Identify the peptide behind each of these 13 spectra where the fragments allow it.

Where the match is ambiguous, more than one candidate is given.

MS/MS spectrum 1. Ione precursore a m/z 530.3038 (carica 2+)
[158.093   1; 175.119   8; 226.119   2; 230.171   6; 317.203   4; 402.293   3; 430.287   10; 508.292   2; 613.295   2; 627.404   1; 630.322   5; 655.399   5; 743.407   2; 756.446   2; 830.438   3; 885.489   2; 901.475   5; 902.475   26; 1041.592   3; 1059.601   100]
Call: (tmt)-SLPQTER
Estimated confidence: 99%
Molecular formula: C42[13C]4H79N12[15N]O15
Error: +0.7 ppm
Backbone bonds with an ion: 5 of 6
Organism: Mus musculus
Assigned peaks: precursor 1059.601, b2 430.287, y1 175.119, whole tag 230.171, b4 655.399, y5 630.322, b1 317.203, a2 402.293, b6 885.489, b5 756.446, y6 743.407, y5-NH3 613.295, a4 627.404, y1-NH3 158.093

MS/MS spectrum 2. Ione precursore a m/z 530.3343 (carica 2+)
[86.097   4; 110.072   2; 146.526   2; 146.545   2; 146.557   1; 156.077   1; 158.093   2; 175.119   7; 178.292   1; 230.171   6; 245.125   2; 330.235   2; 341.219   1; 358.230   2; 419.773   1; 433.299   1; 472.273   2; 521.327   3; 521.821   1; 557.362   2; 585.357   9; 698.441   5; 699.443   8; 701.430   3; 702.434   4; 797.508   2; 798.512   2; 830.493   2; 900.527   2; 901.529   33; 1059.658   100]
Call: (tmt)-QGGILVSR isolated at M+1
Estimated confidence: 90%
Molecular formula: C43[13C]4H84N13[15N]O13
Backbone bonds with an ion: 6 of 7
Organism: Mus musculus
Assigned peaks: b4 585.357, b5 M+1 699.443, y1 175.119, whole tag 230.171, b5 698.441, y7 M+1 702.434, imm(L/I) 86.097, y7 701.430, b3 472.273, b6 M+1 798.512, b1 358.230, a4 557.362, y2-NH3 245.125, b6 797.508, y1-NH3 158.093, a1 330.235

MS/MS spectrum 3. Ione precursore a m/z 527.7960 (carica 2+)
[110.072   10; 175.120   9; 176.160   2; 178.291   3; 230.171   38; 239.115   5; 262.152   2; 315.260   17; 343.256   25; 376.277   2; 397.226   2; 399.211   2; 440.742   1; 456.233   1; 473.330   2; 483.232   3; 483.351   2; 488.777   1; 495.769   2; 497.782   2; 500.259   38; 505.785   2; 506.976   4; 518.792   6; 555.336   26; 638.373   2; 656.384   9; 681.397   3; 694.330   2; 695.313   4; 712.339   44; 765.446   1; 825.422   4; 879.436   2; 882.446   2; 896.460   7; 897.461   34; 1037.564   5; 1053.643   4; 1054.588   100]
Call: (tmt)-IPDTHSR
Estimated confidence: 98%
Molecular formula: C42[13C]4H76N13[15N]O14
Error: +0.4 ppm
Backbone bonds with an ion: 5 of 6
Organism: Mus musculus
Assigned peaks: precursor 1054.588, y6 712.339, y4 500.259, whole tag 230.171, b3 555.336, b1 343.256, a1 315.260, imm(H) 110.072, b4 656.384, y1 175.120, precursor-H2O++ 518.792, internal-TH 239.115, y6-NH3 695.313, y4-NH3 483.232, y2 262.152, y3 399.211, b4-H2O 638.373, y6-H2O 694.330, b5++ 397.226, b6++ 440.742

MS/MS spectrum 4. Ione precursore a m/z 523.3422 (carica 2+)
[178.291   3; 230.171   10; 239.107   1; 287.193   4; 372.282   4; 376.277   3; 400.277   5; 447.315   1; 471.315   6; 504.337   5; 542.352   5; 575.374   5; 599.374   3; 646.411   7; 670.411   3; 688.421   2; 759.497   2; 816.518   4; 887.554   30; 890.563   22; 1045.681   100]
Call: (tmt)-GLAAGAK(tmt)
Estimated confidence: 99%
Molecular formula: C41[13C]8H86N10[15N]2O12
Error: +0.1 ppm
Backbone bonds with an ion: 6 of 6
Organism: Mus musculus
Assigned peaks: precursor 1045.681, whole tag 230.171, y5 646.411, b3 471.315, y4 575.374, y3 504.337, b4 542.352, b2 400.277, b1 287.193, a2 372.282, y1 376.277, b5 599.374, b6 670.411, y6 759.497, y2 447.315

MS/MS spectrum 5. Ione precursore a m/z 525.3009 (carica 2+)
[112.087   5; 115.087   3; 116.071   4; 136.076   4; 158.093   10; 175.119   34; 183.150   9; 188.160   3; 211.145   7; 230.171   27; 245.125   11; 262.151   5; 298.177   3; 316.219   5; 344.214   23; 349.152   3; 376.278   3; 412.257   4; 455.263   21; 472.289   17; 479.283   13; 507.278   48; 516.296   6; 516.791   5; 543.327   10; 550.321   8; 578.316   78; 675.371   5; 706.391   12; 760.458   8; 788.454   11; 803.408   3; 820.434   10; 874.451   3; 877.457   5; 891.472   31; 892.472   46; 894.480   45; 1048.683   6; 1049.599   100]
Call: (tmt)-NYAPLSR
Estimated confidence: 99%
Molecular formula: C44[13C]4H77N12[15N]O13
Error: +0.4 ppm
Backbone bonds with an ion: 6 of 6
Organism: Mus musculus
Assigned peaks: precursor 1049.599, b3 578.316, b2 507.278, y1 175.119, whole tag 230.171, b1 344.214, y4-NH3 455.263, y4 472.289, a2 479.283, y6 706.391, y2-NH3 245.125, b5 788.454, y1-NH3 158.093, y5 543.327, internal-PL-CO 183.150, a3 550.321, a5 760.458, internal-PL 211.145, precursor-H2O++ 516.296, precursor-NH3++ 516.791, a1 316.219, y2 262.151, imm(R-NH3) 112.087, b4 675.371, imm(Y) 136.076, internal-PLS 298.177

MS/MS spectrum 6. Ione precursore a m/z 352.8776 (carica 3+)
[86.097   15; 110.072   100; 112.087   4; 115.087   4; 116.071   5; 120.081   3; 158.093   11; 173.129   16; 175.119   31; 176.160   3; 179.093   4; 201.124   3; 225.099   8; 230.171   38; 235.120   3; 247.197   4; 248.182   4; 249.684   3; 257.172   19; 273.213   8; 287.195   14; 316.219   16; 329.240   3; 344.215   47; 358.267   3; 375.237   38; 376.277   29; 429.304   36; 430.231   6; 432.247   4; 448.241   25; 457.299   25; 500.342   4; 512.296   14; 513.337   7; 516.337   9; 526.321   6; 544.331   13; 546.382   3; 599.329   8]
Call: (tmt)-GGLSHSLR isolated at M+1
Estimated confidence: 99%
Molecular formula: C42[13C]4H79N14[15N]O13
Backbone bonds with an ion: 6 of 7
Organism: Mus musculus
Assigned peaks: imm(H) 110.072, b2 344.215, whole tag 230.171, y3 375.237, a3 429.304, y1 175.119, b3 457.299, internal-LS-CO 173.129, a2 316.219, imm(L/I) 86.097, y4 512.296, b1 287.195, b4 544.331, y1-NH3 158.093, a4 516.337, internal-SH 225.099, y5 599.329, b4-H2O 526.321, imm(R-NH3) 112.087, internal-LS 201.124

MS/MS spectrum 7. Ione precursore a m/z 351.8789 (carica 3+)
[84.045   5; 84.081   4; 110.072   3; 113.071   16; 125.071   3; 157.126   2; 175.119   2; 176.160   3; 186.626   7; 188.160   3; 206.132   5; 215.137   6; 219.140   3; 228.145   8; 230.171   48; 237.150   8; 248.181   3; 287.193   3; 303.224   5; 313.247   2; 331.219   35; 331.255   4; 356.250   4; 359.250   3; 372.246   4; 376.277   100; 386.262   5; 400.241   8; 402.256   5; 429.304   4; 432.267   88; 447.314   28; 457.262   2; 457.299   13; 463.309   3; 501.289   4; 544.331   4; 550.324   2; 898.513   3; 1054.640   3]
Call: (tmt)-TTSTTRR isolated at M+2
Estimated confidence: 25%
Alternatives: (tmt)-TLYGGRR isolated at M+2, 10%
More than one sequence is compatible with the scan.
Assigned peaks for the first candidate: b2 432.267, whole tag 230.171, b1 331.219, a1 303.224, b3-H2O 501.289, y1 175.119

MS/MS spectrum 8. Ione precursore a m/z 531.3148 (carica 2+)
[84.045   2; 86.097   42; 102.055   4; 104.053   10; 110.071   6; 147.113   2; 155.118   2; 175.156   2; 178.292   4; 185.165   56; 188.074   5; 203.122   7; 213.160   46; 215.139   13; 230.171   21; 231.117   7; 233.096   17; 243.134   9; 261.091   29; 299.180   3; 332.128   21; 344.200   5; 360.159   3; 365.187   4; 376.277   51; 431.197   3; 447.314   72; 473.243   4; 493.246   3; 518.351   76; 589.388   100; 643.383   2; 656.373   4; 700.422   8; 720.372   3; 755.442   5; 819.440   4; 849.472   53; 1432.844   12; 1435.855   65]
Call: IVMEAAAK(tmt)
Estimated confidence: 99%
Molecular formula: C44[13C]4H85N10[15N]O13S
Error: -0.3 ppm
Backbone bonds with an ion: 6 of 7
Assigned peaks: y4 589.388, y3 518.351, y2 447.314, a2 185.165, y6 849.472, y1 376.277, b2 213.160, imm(L/I) 86.097, internal-ME 261.091, internal-MEA 332.128, whole tag 230.171, internal-ME-CO 233.096, imm(M) 104.053, y5-H2O 700.422, internal-VM 231.117, internal-VM-CO 203.122, b3 344.200, b4 473.243, imm(E) 102.055, internal-VME 360.159, internal-VMEA 431.197, imm(E-H2O) 84.045

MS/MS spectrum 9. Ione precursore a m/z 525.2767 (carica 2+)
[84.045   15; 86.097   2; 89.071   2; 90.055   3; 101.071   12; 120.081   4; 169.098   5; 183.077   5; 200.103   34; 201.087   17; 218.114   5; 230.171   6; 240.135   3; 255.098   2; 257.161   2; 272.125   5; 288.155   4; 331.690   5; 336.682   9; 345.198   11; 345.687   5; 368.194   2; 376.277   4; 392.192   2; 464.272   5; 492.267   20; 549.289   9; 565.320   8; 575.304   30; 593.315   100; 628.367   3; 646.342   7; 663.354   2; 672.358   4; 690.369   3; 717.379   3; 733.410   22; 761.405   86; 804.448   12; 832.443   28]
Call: (tmt)-DFTPAAQA
Estimated confidence: 99%
Molecular formula: C44[13C]4H73N10[15N]O15
Error: -0.4 ppm
Backbone bonds with an ion: 7 of 7
Assigned peaks: b3 593.315, b5 761.405, y2-H2O 200.103, b3-H2O 575.304, b6 832.443, a5 733.410, b2 492.267, y2-NH3 201.087, imm(Q-NH3) 84.045, imm(Q) 101.071, a6 804.448, b1 345.198, a3 565.320, whole tag 230.171, internal-PA 169.098, y3-NH3 272.125, a2 464.272, y2 218.114, imm(F) 120.081, b4-H2O 672.358, y1 90.055, b4 690.369, internal-PAA 240.135, internal-PAAQ 368.194

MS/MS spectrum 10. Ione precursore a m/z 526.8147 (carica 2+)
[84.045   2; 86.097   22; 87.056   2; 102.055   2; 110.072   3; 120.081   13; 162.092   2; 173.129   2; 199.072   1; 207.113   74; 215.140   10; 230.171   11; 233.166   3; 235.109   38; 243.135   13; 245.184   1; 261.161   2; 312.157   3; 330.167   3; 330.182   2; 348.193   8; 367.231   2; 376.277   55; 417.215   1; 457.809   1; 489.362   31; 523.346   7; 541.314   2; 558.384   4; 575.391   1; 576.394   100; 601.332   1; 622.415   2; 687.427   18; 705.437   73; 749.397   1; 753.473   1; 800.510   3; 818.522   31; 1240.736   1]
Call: SFLESLK(tmt)
Estimated confidence: 99%
Molecular formula: C46[13C]4H82N9[15N]O14
Error: +3.0 ppm
Backbone bonds with an ion: 5 of 6
Assigned peaks: y3 576.394, a2 207.113, y4 705.437, y1 376.277, b2 235.109, y2 489.362, y5 818.522, imm(L/I) 86.097, y4-H2O 687.427, imm(F) 120.081, internal-LE 243.135, whole tag 230.171, internal-LE-CO 215.140, b3 348.193, y3-H2O 558.384, internal-LES 330.167, internal-FL-CO 233.166, internal-LES-H2O 312.157, y5-H2O 800.510, imm(E) 102.055, b3-H2O 330.182, imm(E-H2O) 84.045, internal-FL 261.161

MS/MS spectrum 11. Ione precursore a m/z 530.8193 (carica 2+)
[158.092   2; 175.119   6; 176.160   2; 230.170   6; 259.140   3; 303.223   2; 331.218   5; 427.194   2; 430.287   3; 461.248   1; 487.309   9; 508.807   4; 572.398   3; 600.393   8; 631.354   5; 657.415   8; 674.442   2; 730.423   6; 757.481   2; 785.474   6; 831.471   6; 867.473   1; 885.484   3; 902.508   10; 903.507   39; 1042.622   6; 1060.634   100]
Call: (tmt)-TVGLGQTR
Estimated confidence: 99%
Molecular formula: C42[13C]4H82N13[15N]O14
Error: +0.1 ppm
Backbone bonds with an ion: 7 of 7
Organism: Mus musculus
Assigned peaks: precursor 1060.634, b3 487.309, b5 657.415, b4 600.393, whole tag 230.170, b6 785.474, y1 175.119, y7 730.423, b1 331.218, y6 631.354, y2-NH3 259.140, b2 430.287, a4 572.398, y1-NH3 158.092, a1 303.223, a6 757.481, y4 461.248

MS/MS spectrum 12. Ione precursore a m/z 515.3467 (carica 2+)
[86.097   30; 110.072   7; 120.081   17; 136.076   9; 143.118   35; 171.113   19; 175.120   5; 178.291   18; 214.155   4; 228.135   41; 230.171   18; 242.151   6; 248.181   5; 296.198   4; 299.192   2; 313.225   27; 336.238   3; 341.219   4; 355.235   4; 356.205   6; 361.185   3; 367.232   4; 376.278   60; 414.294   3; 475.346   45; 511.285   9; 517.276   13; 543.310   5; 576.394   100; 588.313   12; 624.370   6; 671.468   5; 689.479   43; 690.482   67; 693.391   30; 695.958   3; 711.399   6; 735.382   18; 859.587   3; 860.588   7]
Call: GLGILSLK(tmt)
Estimated confidence: 98%
Molecular formula: C45[13C]4H89N10[15N]O12
Error: -0.8 ppm
Backbone bonds with an ion: 5 of 7
Organism: Mus musculus
Assigned peaks: y3 576.394, y1 376.278, y4 689.479, b3 228.135, a2 143.118, imm(L/I) 86.097, a4 313.225, b2 171.113, whole tag 230.171, y4-H2O 671.468, b4 341.219, y6 859.587, y4-H2O++ 336.238

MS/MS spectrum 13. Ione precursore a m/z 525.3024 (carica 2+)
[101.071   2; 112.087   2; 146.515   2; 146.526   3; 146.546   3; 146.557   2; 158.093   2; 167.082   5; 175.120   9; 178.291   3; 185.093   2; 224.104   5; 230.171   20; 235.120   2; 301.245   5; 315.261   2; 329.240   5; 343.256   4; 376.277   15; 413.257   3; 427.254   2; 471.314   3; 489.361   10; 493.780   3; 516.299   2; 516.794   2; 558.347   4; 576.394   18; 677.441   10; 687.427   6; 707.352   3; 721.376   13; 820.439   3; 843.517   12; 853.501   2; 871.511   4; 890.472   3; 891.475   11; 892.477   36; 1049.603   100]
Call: unknown

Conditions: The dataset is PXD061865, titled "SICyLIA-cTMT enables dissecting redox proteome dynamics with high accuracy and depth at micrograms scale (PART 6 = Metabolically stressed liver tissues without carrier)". Material from Mus musculus was analysed. The digesting enzyme was trypsin. The data come from Orbitrap Fusion Lumos. Note that fragments of known charge are reported as if singly charged.